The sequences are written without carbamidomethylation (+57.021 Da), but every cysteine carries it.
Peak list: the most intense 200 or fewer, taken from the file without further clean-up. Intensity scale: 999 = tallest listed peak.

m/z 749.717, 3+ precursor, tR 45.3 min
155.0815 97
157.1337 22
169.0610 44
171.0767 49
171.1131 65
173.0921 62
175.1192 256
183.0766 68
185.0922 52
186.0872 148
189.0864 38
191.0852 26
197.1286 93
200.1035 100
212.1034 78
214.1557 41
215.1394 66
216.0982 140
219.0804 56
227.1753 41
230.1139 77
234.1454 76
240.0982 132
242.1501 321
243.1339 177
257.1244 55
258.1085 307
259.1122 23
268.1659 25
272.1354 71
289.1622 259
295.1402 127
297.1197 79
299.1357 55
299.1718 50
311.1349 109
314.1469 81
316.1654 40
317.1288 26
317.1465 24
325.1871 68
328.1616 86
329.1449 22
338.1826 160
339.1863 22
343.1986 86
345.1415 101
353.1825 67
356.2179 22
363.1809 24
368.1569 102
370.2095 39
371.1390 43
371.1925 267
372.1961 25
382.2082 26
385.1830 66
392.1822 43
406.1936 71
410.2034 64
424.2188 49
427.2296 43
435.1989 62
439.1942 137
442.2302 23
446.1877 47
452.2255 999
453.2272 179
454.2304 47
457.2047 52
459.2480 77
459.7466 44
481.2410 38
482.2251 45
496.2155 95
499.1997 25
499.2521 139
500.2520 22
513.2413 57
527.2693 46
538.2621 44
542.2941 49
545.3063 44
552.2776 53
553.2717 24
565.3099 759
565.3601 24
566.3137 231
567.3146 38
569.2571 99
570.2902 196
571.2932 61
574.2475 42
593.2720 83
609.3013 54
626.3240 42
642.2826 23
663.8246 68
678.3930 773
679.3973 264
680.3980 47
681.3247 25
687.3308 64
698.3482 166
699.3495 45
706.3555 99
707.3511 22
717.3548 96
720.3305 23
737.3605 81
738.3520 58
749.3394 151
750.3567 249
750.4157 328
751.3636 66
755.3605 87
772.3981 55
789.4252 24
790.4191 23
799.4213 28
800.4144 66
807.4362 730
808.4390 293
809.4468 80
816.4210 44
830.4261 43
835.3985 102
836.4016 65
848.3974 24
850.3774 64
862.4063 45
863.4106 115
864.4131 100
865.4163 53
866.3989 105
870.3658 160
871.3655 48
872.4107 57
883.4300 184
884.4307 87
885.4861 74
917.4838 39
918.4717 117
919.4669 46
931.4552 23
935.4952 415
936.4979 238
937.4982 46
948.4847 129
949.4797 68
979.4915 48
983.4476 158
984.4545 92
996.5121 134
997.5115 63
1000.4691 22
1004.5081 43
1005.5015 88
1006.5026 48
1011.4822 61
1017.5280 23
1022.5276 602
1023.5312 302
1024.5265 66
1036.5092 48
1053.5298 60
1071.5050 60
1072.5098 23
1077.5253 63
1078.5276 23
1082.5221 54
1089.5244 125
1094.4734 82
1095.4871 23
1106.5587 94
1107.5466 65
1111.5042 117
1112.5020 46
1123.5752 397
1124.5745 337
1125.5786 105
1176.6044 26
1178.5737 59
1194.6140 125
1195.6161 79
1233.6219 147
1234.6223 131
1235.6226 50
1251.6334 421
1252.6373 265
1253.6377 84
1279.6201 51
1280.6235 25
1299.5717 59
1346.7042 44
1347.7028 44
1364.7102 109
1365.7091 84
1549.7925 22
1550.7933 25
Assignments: 155.08 = internal-AT-18, 171.08 = internal-TS-18, 171.11 = internal-LG, 173.09 = internal-AT, 175.12 = y(1), 186.09 = internal-QG, 189.09 = internal-TS, 200.10 = internal-QA, 212.10 = internal-GAT-18, 214.16 = a(3), 215.14 = internal-IE-28, 216.10 = internal-SQ, 227.18 = internal-LI, 230.11 = internal-GAT, 240.10 = internal-EQ-18, 242.15 = b(3), 243.13 = internal-IE, 257.12 = internal-AQG, 258.11 = internal-EQ, 259.11 = internal-EQ iso1, 272.14 = y(2)-17, 289.16 = y(2), 299.14 = internal-TSQ-18, 299.17 = internal-GQL, 311.13 = internal-EQA-18, 314.15 = internal-QGQ, 317.15 = internal-TSQ, 328.16 = internal-QAQ, 329.14 = internal-EQA, 343.20 = a(4), 345.14 = internal-SQE, 353.18 = b(4)-18, 356.22 = internal-ELI, 370.21 = internal-QLGA, 371.19 = b(4), 372.20 = b(4) iso1, 385.18 = internal-QAQG, 427.23 = internal-QGQL, 435.20 = y(3)-17, 442.23 = internal-AIEQ, 446.19 = internal-TSQE, 452.23 = y(3), 453.23 = y(3) iso1, 454.23 = y(3) iso2, 457.20 = internal-EQAQ, 459.25 = y(7)-18(2+), 459.75 = y(7)-18(2+) iso1, 481.24 = b(5)-18, 482.23 = b(5)-17, 499.25 = b(5), 500.25 = b(5) iso1, 542.29 = a(6), 552.28 = b(6)-18, 565.31 = y(4), 566.31 = y(4) iso1, 567.31 = y(4) iso2, 570.29 = b(6), 571.29 = b(6) iso1, 626.32 = y(11)(2+), 678.39 = y(5), 679.40 = y(5) iso1, 680.40 = y(5) iso2, 681.32 = b(7)-17, 698.35 = b(7), 699.35 = b(7) iso1, 737.36 = b(8)-18, 789.43 = y(6)-18, 807.44 = y(6), 808.44 = y(6) iso1, 809.45 = y(6) iso2, 830.43 = y(15)-18(2+), 866.40 = b(9)-17, 883.43 = b(9), 884.43 = b(9) iso1, 917.48 = y(7)-18, 918.47 = y(7)-17, 919.47 = y(7)-17 iso1, 935.50 = y(7), 936.50 = y(7) iso1, 937.50 = y(7) iso2, 979.49 = b(10)-17, 996.51 = b(10), 997.51 = b(10) iso1, 1004.51 = y(8)-18, 1005.50 = y(8)-17, 1006.50 = y(8)-17 iso1, 1022.53 = y(8), 1023.53 = y(8) iso1, 1024.53 = y(8) iso2, 1036.51 = b(11)-17, 1053.53 = b(11), 1106.56 = b(12)-18, 1107.55 = b(12)-17, 1123.58 = y(9), 1124.57 = y(9) iso1, 1125.58 = y(9) iso2, 1176.60 = y(10)-18, 1194.61 = y(10), 1195.62 = y(10) iso1, 1233.62 = y(11)-18, 1234.62 = y(11)-18 iso1, 1235.62 = y(11)-18 iso2, 1251.63 = y(11), 1252.64 = y(11) iso1, 1253.64 = y(11) iso2, 1346.70 = y(12)-18, 1347.70 = y(12)-17, 1364.71 = y(12), 1365.71 = y(12) iso1, 1549.79 = y(14), 1550.79 = y(14) iso1
Possible sequences:
1. GAIEQAQGQLGATSQELIYNR [firm, 99%]
Molecular formula: C95H155N29O34
Theoretical neutral mass: 2246.1291 Da
Share of listed intensity explained: 71%
Bond coverage: 17 of 20
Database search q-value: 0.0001
Protein: Sll0180 protein (sll0180, Q55776)
Neutral mass: 2246.129 Da
Order not shown by the fragments: G1-I3, G8-Q9

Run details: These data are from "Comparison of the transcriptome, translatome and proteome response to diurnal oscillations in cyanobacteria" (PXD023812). Source organism: Synechocystis sp. PCC 6803 substr. GT-I. Recorded for this sample: strain: PCC 6803 substrain GT-I; material: cells; medium: BG-11; setting: turbidostat photobioreactor, artificial day-night light regime, 7% CO2. The digestion used trypsin. Mass spectrometer Q Exactive HF, fragmentation HCD.